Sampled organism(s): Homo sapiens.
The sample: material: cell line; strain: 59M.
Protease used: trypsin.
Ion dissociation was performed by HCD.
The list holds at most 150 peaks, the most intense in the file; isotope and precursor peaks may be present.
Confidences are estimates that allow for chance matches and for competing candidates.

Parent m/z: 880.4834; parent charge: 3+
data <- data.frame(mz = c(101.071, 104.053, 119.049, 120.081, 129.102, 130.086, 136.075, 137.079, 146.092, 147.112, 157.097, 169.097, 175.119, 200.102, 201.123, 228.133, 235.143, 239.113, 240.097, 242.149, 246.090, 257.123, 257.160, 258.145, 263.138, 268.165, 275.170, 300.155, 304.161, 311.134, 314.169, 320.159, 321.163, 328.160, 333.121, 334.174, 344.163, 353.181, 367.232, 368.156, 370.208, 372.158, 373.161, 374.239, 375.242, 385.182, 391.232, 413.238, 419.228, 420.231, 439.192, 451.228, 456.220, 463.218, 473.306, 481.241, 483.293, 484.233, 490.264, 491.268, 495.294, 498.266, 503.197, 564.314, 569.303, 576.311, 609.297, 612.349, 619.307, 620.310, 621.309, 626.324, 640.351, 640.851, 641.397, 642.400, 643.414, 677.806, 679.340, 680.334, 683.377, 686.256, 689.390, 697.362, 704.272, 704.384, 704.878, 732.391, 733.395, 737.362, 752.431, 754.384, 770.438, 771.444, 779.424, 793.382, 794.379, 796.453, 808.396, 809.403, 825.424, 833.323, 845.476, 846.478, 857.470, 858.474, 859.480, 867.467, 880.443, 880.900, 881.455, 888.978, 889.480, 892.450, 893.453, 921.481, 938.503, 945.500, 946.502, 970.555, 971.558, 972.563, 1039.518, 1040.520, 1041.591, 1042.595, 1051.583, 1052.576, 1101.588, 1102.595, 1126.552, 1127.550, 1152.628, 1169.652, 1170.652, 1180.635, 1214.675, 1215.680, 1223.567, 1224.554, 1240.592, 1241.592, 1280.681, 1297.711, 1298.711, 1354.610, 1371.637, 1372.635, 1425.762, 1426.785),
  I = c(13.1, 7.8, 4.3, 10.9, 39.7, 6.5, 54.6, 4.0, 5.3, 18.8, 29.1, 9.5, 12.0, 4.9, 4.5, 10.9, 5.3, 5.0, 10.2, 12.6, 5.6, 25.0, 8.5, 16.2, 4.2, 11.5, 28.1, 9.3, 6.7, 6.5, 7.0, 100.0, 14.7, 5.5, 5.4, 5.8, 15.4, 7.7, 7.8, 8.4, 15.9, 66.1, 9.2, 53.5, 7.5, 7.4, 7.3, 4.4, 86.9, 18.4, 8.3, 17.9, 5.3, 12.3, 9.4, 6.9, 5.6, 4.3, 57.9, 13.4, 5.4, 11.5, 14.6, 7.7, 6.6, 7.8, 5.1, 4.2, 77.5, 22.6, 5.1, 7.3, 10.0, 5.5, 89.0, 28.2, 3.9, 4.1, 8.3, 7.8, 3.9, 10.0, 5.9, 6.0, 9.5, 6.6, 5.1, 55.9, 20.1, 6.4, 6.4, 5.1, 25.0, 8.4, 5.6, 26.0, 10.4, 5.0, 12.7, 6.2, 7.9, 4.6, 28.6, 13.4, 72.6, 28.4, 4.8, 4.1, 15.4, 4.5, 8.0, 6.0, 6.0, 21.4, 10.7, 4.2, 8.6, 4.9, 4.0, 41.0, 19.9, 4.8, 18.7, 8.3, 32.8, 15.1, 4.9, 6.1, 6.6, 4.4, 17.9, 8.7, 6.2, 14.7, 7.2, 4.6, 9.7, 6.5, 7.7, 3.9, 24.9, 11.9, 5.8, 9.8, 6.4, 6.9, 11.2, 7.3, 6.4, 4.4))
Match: [Carbamyl]-IYVAELIQQLQQQALSEPAVVQK, near certain, 99%
Mods: carbamylation on the N-terminus; Molecular formula: C118H195N31O37; Theoretical neutral mass: 2638.4330 Da; Precursor mass error: -1.8 ppm; Organism: Homo sapiens; Measured neutral mass: 2638.428 Da; Stretches of unproven order: P18-A19
Annotation:
  320.159 b2
  641.397 y6
  419.228 b3
  619.307 b5
  857.470 y8
  490.264 b4
  732.391 b6
  136.075 Imm-Y
  374.239 y3
  970.555 y9
  129.102 a1
  1041.591 y10
  157.097 b1
  845.476 b7
  858.474 y8+i
  642.400 y6+i
  275.170 y2
  257.123 internal QQ
  770.438 y7
  620.310 b5+i
  733.395 b6+i
  971.558 y9+i
  147.112 y1
  420.231 b3+i
  258.145 y2-NH3
  370.208 internal IQQ
  1042.595 y10+i
  321.163 b2+i
  1169.652 y11
  491.268 b4+i
  846.478 b7+i
  101.071 Imm-Q
  242.149 internal IQ
  463.218 internal YVAE
  268.165 internal PAV
  498.266 internal QQLQ
  228.133 internal VQ
  640.351 y12-H2O²⁺
  1297.711 y12
  1214.675 b10
  169.097 internal PA
  473.306 y4
  300.155 internal VAE
  257.160 y2-H2O
  771.444 y7+i
  367.232 internal PAVV
  375.242 y3+i
  385.182 internal QQQ
  391.232 a3
  1170.652 y11+i
  314.169 internal AEL
  1101.588 b9
  704.384 y13-H2O²⁺
  130.086 y1-NH3
  1215.680 b10+i
  752.431 y7-H2O
  1298.711 y12+i
  1425.762 y13
  1152.628 y11-NH3
  888.978 y16-H2O²⁺
  889.480 y16-H2O²⁺+i
  334.174 internal YVA
  1280.681 y12-NH3
  483.293 internal LIQQ
  640.851 y12-H2O²⁺+i
  328.160 internal QQA
  495.294 internal PAVVQ
  456.220 internal QQQA
  235.143 internal YV-CO
  621.309 b5+2i
  200.102 internal QA
  859.480 y8+2i
  972.563 y9+2i
  201.123 internal LS
  1102.595 b9+i
  413.238 internal VAEL
  263.138 internal YV
  137.079 Imm-Y+i